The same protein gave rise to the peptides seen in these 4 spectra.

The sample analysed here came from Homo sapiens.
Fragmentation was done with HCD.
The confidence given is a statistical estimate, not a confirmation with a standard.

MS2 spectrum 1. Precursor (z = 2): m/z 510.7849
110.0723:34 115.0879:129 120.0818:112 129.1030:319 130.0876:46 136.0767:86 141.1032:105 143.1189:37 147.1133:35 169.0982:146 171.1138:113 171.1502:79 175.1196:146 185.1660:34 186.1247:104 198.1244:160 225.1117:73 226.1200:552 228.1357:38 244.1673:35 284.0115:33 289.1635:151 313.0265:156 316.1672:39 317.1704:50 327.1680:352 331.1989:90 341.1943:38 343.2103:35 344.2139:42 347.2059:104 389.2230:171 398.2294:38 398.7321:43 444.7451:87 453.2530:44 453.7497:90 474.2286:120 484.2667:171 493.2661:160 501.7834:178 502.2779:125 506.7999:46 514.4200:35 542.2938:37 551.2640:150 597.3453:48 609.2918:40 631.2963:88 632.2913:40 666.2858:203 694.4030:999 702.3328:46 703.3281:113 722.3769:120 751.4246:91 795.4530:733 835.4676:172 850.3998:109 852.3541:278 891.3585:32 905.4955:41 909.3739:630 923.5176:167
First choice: PQTPLHTAR, probability 99%
Labelled peaks: 175.12 = y1, 347.21 = y3, 484.27 = y4, 597.35 = y5, 694.40 = y6, 795.45 = y7, 398.23 = y7 2+, 923.52 = y8, 226.12 = b2, 327.17 = b3, 389.22 = y7-H2O 2+, 905.50 = y8-H2O, 453.25 = y8-H2O 2+, 453.75 = y8-NH3 2+, 198.12 = a2, 501.78 = prec-H2O 2+, 502.28 = prec-NH3 2+, 110.07 = H immonium

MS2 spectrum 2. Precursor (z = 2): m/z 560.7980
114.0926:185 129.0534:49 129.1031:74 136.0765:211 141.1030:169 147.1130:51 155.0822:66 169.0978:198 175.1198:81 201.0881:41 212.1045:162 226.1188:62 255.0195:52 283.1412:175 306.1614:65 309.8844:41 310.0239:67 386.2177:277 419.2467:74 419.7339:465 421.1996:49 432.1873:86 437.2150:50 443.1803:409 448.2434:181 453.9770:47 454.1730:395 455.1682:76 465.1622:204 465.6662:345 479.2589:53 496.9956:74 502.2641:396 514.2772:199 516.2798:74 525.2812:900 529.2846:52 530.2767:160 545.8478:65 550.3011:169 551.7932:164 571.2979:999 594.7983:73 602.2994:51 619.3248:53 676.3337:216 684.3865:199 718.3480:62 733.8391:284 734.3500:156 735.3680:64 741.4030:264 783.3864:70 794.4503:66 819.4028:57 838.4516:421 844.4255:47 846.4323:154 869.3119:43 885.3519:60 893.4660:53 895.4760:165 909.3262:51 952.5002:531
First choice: APGGPGLGGAPGGR, probability 99%
Labelled peaks: 175.12 = y1, 386.22 = y4, 514.28 = y6, 571.30 = y7, 684.39 = y8, 741.40 = y9, 838.45 = y10, 419.73 = y10 2+, 895.48 = y11, 448.24 = y11 2+, 952.50 = y12, 525.28 = y13 2+, 169.10 = b2, 226.12 = b3, 283.14 = b4, 437.22 = b6, 550.30 = b7, 141.10 = a2, 551.79 = prec-H2O 2+, 155.08 = int PG, 212.10 = int PGG

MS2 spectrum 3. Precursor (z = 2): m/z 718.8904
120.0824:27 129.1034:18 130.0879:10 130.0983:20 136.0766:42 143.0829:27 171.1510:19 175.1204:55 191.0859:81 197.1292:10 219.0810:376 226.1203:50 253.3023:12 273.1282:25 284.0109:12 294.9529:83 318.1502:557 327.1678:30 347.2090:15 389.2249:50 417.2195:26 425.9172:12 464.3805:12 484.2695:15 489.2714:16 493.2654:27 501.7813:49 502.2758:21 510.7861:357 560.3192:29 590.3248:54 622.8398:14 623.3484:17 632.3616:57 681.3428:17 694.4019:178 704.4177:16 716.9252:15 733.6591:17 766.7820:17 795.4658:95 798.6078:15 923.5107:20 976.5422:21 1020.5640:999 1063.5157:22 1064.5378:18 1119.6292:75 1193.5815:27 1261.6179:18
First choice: SMVVPQTPLHTAR, probability 99%
Labelled peaks: 175.12 = y1, 347.21 = y3, 484.27 = y4, 694.40 = y6, 923.51 = y8, 1020.56 = y9, 510.79 = y9 2+, 1119.63 = y10, 560.32 = y10 2+, 219.08 = b2, 318.15 = b3, 417.22 = b4, 389.22 = y7-H2O 2+, 501.78 = y9-H2O 2+, 502.28 = y9-NH3 2+, 191.09 = a2, 197.13 = int VP, 226.12 = int PQ, 327.17 = int PQT

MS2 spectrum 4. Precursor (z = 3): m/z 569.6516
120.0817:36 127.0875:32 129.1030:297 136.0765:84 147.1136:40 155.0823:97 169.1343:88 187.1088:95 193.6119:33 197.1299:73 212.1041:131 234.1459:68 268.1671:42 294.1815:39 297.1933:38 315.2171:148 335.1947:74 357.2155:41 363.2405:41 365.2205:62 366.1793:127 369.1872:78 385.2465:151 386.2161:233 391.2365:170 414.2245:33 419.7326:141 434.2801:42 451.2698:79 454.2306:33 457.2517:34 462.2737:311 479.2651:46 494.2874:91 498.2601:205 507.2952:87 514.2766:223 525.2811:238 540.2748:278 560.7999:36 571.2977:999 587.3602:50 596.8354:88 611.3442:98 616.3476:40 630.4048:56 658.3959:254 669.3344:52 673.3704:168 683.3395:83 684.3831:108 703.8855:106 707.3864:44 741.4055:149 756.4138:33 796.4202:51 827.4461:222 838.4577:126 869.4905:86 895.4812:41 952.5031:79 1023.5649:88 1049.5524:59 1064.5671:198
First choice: PVPPPVAPGGPGLGGAPGGR, probability 99%
Labelled peaks: 386.22 = y4, 193.61 = y4 2+, 457.25 = y5, 514.28 = y6, 571.30 = y7, 684.38 = y8, 741.41 = y9, 838.46 = y10, 419.73 = y10 2+, 895.48 = y11, 952.50 = y12, 1049.55 = y13, 525.28 = y13 2+, 560.80 = y14 2+, 707.39 = y17 2+, 197.13 = b2, 294.18 = b3, 391.24 = b4, 587.36 = b6, 658.40 = b7, 869.49 = b10, 1023.56 = b12, 369.19 = y4-NH3, 169.13 = a2, 363.24 = a4, 630.40 = a7, 127.09 = int PG-CO, 155.08 = int PG, 212.10 = int PGG, 268.17 = int PVA, 365.22 = int PPVA, 366.18 = int PGGPG, 462.27 = int PPPVA, 479.27 = int PVAPGG

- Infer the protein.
  MAP kinase-activated protein kinase 3 (MAPKAPK3, Q16644).

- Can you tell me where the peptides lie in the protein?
  PVPPPVAPGGPGLGGAPGGR (12-31), APGGPGLGGAPGGR (18-31), SMVVPQTPLHTAR (307-319), PQTPLHTAR (311-319).

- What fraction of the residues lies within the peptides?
  The protein has 382 residues and they cover 33 of them (9%).